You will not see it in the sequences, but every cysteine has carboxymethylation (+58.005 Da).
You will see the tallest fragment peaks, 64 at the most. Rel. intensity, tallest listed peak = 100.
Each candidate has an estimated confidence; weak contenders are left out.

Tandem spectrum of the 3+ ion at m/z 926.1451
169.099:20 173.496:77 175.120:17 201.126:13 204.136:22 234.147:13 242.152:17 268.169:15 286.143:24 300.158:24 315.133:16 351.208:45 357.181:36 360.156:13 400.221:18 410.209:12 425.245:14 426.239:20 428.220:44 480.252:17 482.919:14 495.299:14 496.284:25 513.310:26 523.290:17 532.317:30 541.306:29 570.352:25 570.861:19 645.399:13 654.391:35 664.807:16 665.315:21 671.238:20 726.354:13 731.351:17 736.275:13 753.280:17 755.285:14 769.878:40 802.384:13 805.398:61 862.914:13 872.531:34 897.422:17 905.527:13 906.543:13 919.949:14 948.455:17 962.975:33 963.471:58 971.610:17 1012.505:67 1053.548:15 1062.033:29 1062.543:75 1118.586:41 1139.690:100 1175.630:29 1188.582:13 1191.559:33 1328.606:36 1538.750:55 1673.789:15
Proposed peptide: AGLDALLVVSLN(+0.98)APIHNEFSSFEFGK
Estimated confidence: confident
Chemical formula: C128H194N30O39
Calculated monoisotopic mass: 2775.4119 Da
Error: +0.5 ppm
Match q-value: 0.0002
Residues the ladder does not order: A1-L3, S10-L11, P14-I15, N17-E18, F19-F22, G25-K26
What each peak is:
m/z 204.136: y2
m/z 351.208: y3
m/z 480.252: y4
m/z 948.455: y8
m/z 1191.559: y10
m/z 1328.606: y11
m/z 664.807: y11^2
m/z 1538.750: y13
m/z 769.878: y13^2
m/z 805.398: y14^2
m/z 862.914: y15^2
m/z 962.975: y17^2
m/z 1012.505: y18^2
m/z 1062.033: y19^2
m/z 1118.586: y20^2
m/z 242.152: b3
m/z 357.181: b4
m/z 428.220: b5
m/z 541.306: b6
m/z 654.391: b7
m/z 410.209: b5-18
m/z 523.290: b6-18
m/z 400.221: a5
m/z 513.310: a6
m/z 169.099: internal-AP
m/z 201.126: internal-SL
m/z 286.143: internal-GLD
m/z 300.158: internal-LDA
m/z 665.315: y11^2 13C
m/z 963.471: y17^2 13C

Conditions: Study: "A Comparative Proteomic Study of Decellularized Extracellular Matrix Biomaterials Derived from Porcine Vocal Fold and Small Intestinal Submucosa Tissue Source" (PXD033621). The sample was sourced from Sus scrofa. Sample details: material: small intestinal submucosa; treatment: decellularized (commercial). Enzymatic digestion was performed using trypsin. MS instrument: Orbitrap Fusion.